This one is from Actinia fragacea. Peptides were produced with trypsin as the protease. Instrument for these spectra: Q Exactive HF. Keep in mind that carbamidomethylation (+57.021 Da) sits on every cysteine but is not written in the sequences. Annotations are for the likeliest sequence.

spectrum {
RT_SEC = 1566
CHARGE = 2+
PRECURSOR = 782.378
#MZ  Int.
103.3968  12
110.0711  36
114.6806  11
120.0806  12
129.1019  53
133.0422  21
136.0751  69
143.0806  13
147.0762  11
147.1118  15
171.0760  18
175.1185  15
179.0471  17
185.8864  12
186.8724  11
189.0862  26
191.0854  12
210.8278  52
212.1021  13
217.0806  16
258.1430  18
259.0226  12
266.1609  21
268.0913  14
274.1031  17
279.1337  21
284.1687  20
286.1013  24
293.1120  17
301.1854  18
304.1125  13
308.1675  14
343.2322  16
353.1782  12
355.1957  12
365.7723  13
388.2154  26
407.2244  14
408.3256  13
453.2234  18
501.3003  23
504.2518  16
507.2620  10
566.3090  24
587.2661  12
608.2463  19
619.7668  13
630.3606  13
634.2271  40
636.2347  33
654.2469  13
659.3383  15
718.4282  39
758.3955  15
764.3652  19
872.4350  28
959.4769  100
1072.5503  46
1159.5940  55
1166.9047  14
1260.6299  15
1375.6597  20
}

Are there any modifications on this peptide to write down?
No, none.

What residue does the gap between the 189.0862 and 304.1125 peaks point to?
Taking the difference yields 115.0263, in agreement with aspartate (D), residue mass 115.0269.

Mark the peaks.
y1 (147.11), y3 (301.19), y4 (388.22), y5 (501.30), y7 (758.40), y8 (872.44), y9 (959.48), y10 (1072.55), y11 (1159.59), y12 (1260.63), y13 (1375.66), b2 (189.09), b3 (304.11), y1-H2O (129.10), b2-H2O (171.08), b3-H2O (286.10), b6-H2O (587.27), int(LSG) (258.14), int(LSGP) (355.20)

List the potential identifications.
STDTSLSNEQLSGPK
Chance of being right: 0.99
Alternatives: none

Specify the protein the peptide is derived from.
SR-related and CTD-associated factor 4-like (LOC116305297, A0A6P8IVC0, Actinia tenebrosa), residues 1059 to 1073.

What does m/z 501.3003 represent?
Ion y5 is the peak at m/z 501.3003: the last 5 residues (LSGPK), charge 1+.

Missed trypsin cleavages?
Missed sites: 0.